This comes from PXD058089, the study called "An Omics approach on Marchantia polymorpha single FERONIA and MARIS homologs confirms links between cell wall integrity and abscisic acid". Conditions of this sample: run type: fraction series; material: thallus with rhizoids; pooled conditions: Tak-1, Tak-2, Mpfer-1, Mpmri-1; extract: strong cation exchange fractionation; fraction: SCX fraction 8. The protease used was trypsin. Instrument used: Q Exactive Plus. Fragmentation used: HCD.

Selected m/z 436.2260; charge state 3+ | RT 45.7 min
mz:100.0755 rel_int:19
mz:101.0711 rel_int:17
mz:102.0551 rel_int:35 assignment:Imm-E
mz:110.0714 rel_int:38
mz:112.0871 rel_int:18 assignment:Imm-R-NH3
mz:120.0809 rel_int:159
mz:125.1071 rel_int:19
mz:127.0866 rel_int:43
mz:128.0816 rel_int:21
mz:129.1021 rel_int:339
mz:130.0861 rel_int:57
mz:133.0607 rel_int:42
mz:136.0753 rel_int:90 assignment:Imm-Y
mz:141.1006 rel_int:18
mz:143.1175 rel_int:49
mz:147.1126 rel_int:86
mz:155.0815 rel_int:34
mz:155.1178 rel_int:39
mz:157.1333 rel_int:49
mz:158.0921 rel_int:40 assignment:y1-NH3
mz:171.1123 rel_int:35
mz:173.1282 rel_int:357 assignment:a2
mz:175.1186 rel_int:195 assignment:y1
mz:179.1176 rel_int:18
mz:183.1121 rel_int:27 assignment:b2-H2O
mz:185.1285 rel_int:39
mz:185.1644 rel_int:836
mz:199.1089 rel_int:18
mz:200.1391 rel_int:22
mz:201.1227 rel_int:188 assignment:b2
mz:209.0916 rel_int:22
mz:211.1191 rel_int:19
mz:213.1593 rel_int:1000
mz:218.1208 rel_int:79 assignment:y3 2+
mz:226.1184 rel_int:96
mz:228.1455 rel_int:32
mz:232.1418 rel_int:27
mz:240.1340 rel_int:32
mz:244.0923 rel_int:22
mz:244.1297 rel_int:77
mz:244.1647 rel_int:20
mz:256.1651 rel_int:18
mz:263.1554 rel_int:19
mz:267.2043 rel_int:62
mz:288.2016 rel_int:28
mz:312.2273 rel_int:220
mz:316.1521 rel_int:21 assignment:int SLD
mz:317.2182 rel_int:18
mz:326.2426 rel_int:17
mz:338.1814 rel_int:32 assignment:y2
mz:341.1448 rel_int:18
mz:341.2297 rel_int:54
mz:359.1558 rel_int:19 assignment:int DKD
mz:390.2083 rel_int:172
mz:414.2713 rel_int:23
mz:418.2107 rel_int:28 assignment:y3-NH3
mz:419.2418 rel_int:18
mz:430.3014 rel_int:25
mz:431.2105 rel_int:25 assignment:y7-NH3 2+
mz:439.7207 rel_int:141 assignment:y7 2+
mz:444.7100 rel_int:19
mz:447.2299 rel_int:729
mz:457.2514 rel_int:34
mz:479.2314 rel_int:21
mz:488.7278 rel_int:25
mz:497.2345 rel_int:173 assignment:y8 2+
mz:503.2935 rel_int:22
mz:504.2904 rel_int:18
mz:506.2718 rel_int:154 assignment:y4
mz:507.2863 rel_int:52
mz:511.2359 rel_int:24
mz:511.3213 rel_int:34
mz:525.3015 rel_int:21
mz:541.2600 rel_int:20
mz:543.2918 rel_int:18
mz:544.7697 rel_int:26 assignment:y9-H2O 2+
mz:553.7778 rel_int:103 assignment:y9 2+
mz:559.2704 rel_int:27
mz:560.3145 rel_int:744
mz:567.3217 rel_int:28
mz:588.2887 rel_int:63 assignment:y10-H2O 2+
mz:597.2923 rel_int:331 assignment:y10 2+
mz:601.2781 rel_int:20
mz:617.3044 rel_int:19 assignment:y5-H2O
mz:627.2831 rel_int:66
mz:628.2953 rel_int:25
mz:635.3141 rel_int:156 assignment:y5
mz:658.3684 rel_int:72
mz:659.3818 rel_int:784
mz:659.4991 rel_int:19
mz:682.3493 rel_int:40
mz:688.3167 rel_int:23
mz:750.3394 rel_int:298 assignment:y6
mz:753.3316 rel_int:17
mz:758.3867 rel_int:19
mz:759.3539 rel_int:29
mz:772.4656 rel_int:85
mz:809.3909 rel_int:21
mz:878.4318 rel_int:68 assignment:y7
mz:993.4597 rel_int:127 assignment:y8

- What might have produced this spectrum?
  LSLDKDEAPYR
Est. probability: 99%

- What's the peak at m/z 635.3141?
  Ion y5 is the peak at m/z 635.3141: the last 5 residues (EAPYR), charge 1+.

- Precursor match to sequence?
  The calculated m/z comes out at 436.2261, for an error of -0.2 ppm.

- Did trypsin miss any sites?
  1 (after K5).

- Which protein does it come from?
  Uncharacterized protein (AXG93_1976s1120, A0A176VDA3), residues 327 to 337 (not unique: other genes encoding it, 1).